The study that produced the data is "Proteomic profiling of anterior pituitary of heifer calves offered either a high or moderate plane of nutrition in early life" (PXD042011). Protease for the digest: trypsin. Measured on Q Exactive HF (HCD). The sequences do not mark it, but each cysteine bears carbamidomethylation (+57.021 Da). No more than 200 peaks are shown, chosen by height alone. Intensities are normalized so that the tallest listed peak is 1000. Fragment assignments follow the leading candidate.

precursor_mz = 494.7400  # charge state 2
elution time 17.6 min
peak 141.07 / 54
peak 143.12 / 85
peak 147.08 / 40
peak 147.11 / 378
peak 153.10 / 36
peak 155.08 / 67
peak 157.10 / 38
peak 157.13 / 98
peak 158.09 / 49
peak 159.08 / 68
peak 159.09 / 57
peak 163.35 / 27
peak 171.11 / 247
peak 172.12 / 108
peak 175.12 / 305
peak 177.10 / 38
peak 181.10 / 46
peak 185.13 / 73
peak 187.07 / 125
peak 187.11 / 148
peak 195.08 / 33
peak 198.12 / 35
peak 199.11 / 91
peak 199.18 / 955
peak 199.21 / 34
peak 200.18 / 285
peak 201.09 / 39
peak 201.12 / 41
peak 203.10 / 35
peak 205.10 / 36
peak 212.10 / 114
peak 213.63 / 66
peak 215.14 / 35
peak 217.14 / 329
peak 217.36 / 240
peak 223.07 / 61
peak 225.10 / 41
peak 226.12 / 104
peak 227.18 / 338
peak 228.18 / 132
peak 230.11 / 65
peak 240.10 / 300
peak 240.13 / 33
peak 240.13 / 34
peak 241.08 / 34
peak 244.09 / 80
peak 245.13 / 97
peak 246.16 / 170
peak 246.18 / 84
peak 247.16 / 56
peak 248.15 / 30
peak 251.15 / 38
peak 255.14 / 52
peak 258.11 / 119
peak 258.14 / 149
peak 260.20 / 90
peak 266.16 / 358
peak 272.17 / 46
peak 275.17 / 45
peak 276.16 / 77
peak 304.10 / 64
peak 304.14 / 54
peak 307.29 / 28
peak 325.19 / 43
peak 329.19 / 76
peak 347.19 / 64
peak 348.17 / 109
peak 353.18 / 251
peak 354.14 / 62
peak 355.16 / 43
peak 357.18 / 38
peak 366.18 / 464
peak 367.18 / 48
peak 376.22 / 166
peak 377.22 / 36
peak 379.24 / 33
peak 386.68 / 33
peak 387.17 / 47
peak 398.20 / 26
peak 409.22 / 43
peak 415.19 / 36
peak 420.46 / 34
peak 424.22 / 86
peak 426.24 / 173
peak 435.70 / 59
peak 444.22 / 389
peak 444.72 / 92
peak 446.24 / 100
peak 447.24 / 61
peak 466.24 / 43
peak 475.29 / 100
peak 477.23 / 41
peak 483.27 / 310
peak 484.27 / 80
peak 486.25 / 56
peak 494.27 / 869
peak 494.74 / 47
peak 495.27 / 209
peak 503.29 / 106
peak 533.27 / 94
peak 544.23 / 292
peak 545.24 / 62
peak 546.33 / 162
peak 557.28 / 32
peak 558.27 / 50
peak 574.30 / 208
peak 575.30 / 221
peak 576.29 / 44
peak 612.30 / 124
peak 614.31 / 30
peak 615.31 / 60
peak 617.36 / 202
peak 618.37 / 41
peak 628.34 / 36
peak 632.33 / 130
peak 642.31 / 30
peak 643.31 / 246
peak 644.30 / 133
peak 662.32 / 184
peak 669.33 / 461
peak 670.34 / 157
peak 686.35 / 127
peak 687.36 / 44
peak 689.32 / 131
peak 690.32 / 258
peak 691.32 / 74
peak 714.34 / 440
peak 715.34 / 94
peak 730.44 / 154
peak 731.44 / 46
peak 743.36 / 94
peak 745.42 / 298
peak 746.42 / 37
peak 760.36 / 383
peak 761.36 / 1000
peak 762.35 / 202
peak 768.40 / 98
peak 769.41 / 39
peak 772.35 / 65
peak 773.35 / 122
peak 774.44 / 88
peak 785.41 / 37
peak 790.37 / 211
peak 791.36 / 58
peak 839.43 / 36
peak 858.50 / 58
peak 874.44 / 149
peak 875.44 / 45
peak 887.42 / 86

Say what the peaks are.
444.22 (y_7(2+)), 147.11 (y_1), 171.11 (a_2), 790.37 (y_6), 662.32 (y_5), 258.14 (y_2-H2O), 644.30 (y_5-H2O), 773.35 (y_6-NH3), 533.27 (y_4), 444.72 (y_7(2+) M+1), 199.11 (b_2), 887.42 (y_7), 276.16 (y_2), 347.19 (y_3), 435.70 (y_7-NH3(2+)), 791.36 (y_6 M+1), 159.09 (imm. W), 494.74 (prec(2+)), 181.10 (b_2-H2O), 386.68 (y_6-H2O(2+))

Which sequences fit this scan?
#1 TPQEWAEK (99%)
Likely co-fragmented peptide: REEEVAVGEGPGPR/3 at m/z 494.58, with 175.12 (y_1), 272.17 (y_2), 329.19 (y_3), 415.19 (b_3), 426.24 (y_4), 483.27 (y_5), 544.23 (b_4), 643.31 (b_5), 669.33 (y_7), 714.34 (b_6), 768.40 (y_8), 839.43 (y_9)